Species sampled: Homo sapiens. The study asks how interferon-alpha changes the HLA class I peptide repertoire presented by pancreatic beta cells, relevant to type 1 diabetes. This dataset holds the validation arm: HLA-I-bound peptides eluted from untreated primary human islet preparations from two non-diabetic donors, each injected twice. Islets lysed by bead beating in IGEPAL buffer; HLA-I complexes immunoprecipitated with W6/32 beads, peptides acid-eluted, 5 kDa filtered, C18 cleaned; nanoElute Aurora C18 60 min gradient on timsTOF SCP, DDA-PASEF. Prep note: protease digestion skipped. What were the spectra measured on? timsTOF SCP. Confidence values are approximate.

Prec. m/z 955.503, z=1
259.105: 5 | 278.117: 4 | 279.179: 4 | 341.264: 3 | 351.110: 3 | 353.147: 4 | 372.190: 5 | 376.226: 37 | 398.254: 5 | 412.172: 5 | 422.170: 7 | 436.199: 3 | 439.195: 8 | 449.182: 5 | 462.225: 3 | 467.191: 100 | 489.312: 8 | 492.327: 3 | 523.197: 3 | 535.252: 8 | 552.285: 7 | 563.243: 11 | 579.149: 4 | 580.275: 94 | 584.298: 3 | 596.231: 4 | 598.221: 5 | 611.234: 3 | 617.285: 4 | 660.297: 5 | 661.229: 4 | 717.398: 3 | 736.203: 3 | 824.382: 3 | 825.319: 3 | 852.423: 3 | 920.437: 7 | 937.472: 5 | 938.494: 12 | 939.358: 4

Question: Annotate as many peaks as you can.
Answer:
376.226	y3 +PFL
489.312	y4 +L
353.147	b4
467.191	b5 +N
580.275	b6 +L
449.182	b5-H2O
563.243	b6-NH3
660.297	b7-NH3
439.195	a5
552.285	a6
937.472	p-H2O
259.105	internal SGN
372.190	internal SGNL

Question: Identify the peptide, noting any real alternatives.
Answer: [Gln->pyro-Glu]-QPSGNLPFL [0.99]

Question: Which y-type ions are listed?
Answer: y3 and y4.

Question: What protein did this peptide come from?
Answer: Splicing factor 3B subunit 1 (SF3B1, O75533), residues 459 to 467.

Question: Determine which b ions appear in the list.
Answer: b4, b5 and b6.

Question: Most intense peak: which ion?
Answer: The identity of the m/z 467.191 peak is b5: the first 5 residues (QPSGN), charge 1+.